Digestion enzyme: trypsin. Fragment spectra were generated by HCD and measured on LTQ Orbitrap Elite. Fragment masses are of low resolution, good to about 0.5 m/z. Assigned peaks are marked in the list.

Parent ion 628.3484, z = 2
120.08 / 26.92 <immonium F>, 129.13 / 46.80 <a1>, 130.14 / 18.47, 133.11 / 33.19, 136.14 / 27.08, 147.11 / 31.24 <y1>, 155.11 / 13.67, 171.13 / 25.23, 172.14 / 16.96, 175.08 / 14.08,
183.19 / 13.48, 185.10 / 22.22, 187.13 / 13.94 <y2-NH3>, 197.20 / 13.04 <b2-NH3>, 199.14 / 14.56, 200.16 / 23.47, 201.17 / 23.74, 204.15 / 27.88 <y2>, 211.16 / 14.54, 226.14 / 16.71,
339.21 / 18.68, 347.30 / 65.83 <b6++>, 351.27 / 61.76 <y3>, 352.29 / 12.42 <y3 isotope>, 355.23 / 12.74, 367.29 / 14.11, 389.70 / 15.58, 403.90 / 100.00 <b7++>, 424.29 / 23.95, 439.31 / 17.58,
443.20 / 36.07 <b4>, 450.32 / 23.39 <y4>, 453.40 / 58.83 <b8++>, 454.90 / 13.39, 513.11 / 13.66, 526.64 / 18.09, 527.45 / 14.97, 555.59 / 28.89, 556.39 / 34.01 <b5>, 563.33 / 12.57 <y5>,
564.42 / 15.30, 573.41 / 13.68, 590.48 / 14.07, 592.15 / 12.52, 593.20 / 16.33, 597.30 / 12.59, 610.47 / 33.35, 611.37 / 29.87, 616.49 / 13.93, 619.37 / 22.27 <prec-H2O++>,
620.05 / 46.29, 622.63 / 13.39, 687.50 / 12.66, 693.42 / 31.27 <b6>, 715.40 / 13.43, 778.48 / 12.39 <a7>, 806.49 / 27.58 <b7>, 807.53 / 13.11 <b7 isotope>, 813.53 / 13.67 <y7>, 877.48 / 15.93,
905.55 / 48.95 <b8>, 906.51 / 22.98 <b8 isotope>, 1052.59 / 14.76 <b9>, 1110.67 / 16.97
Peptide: RGNDLHLVFGK 0.99
Mods: none; Chemical formula: C56H90N18O15; Calculated monoisotopic mass: 1254.6833 Da; Intensity explained: 51%; Cleavages seen: 7 of 10; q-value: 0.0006; Organism: Ruminiclostridium cellulolyticum; Neutral mass: 1254.682 Da; Stretches of unproven order: R1-D4